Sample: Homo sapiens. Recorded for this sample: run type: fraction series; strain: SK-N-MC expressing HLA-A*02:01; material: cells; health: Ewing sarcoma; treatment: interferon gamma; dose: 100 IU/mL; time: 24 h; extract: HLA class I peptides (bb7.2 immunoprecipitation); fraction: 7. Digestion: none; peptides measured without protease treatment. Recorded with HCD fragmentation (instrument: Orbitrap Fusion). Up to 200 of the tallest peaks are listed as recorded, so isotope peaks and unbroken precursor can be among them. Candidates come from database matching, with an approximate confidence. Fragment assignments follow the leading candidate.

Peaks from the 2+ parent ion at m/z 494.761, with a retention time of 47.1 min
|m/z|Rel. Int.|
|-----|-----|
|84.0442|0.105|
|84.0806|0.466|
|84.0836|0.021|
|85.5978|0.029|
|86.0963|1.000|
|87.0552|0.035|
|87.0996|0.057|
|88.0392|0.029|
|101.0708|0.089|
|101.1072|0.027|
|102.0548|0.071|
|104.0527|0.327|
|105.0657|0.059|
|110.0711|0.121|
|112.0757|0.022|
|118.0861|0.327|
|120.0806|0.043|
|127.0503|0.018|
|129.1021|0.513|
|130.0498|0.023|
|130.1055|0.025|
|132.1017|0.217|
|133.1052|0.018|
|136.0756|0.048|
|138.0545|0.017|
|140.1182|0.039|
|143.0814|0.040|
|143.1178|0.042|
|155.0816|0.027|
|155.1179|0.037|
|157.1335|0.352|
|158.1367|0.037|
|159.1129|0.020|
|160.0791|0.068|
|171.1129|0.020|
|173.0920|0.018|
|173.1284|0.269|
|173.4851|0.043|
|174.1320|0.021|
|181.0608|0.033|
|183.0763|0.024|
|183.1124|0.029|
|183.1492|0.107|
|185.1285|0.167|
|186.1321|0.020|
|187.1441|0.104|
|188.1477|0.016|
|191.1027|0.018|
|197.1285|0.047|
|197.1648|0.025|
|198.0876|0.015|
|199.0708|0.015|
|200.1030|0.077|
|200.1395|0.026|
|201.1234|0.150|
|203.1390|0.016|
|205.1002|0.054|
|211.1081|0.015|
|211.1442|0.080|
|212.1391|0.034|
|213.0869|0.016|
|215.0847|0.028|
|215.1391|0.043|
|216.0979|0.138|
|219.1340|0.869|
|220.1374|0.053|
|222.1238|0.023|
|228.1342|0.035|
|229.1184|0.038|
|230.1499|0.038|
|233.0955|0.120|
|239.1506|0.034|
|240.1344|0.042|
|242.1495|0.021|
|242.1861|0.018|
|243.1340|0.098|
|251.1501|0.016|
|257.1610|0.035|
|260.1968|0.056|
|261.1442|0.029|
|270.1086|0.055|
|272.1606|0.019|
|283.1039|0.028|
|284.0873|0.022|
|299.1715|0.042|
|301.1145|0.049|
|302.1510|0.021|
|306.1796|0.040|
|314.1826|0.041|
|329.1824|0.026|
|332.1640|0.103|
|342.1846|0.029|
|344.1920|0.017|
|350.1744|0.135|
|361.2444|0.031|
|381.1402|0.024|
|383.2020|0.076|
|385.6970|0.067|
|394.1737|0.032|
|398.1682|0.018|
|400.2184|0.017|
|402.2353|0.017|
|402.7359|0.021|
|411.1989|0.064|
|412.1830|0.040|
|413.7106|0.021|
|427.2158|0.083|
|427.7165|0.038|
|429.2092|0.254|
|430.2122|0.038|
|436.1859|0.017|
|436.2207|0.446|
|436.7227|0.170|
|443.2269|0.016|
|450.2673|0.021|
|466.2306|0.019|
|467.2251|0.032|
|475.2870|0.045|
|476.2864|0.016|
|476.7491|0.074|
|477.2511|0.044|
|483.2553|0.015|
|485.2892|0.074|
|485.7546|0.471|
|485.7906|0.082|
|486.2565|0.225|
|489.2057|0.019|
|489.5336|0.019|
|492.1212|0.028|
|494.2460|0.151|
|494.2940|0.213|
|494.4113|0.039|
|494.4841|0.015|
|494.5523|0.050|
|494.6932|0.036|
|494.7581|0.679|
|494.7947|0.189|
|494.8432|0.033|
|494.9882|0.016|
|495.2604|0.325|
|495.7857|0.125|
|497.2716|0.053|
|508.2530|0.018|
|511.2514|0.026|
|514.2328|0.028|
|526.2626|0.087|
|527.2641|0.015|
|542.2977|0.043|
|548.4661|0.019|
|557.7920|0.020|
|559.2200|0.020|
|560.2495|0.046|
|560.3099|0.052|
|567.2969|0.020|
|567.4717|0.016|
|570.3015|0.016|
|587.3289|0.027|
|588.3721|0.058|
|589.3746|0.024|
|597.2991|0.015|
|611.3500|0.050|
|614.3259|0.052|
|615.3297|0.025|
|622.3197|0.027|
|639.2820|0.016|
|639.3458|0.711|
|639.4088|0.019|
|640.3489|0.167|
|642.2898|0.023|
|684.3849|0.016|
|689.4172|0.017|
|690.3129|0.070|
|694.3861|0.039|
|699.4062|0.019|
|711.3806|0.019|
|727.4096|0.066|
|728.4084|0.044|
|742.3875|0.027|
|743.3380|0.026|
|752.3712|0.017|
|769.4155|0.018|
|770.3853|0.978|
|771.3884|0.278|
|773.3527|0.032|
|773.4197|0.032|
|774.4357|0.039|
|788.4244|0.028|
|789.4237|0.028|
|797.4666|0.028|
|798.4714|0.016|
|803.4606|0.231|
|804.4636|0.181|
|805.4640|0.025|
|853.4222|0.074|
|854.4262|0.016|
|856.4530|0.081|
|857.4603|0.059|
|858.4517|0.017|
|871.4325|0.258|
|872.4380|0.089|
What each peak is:
| m/z | ion |
|---|---|
| 86.0963 | imm. L/I |
| 770.3853 | b7 |
| 219.1340 | y2 |
| 639.3458 | b6 |
| 494.7581 | p++ |
| 485.7546 | p-H2O++ |
| 84.0806 | imm. K-NH3 |
| 436.2207 | b8++ |
| 104.0527 | imm. M |
| 118.0861 | y1 |
| 771.3884 | b7 M+1 |
| 871.4325 | b8 |
| 429.2092 | b4 |
| 486.2565 | p-H2O++ M+1 |
| 436.7227 | b8++ M+1 |
| 640.3489 | b6 M+1 |
| 201.1234 | y2-H2O |
| 350.1744 | y3 |
| 233.0955 | MT internal |
| 183.1492 | PI-CO internal |
| 84.0442 | imm. Q-NH3 |
| 332.1640 | y3-H2O |
| 872.4380 | b8 M+1 |
| 101.0708 | imm. Q |
| 526.2626 | b5 |
| 427.2158 | b8-H2O++ |
| 211.1442 | PI internal |
| 853.4222 | b8-H2O |
| 385.6970 | b7++ |
| 411.1989 | b4-H2O |
| 87.0996 | imm. L/I M+1 |
| 270.1086 | GDP internal |
| 205.1002 | MT-CO internal |
| 220.1374 | y2 M+1 |
| 560.3099 | y5 |
| 611.3500 | a6 |
| 301.1145 | QGD internal |
| 542.2977 | y5-H2O |
| 240.1344 | b2-NH3 |
| 314.1826 | b3 |
| 412.1830 | b4-NH3 |
| 427.7165 | b8-H2O++ M+1 |
| 430.2122 | b4 M+1 |
| 257.1610 | b2 |
| 239.1506 | b2-H2O |
| 342.1846 | PIM internal |
| 88.0392 | imm. D |
| 215.0847 | MT-H2O internal |
| 742.3875 | a7 |
| 101.1072 | a1 |
| 622.3197 | b6-NH3 |
| 398.1682 | QGDP internal |
| 508.2530 | b5-H2O |
| 752.3712 | b7-H2O |
| 213.0869 | DP internal |
| 854.4262 | b8-H2O M+1 |
| 527.2641 | b5 M+1 |
Peptide candidates:
1. KQGDPIMTV (0.99)
Matched intensity: 57% | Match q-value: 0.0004 | Precursor neutral mass: 987.507 Da | Residues the ladder does not order: K1-Q2
Probably co-isolated: ALSQINTKL, charge 2, m/z 494.30; its peaks: y1 132.1017, b2 185.1285, y2 260.1968, b3 272.1606, y3 361.2444, b4 400.2184, y4 475.2870, y5 588.3721, y7 803.4606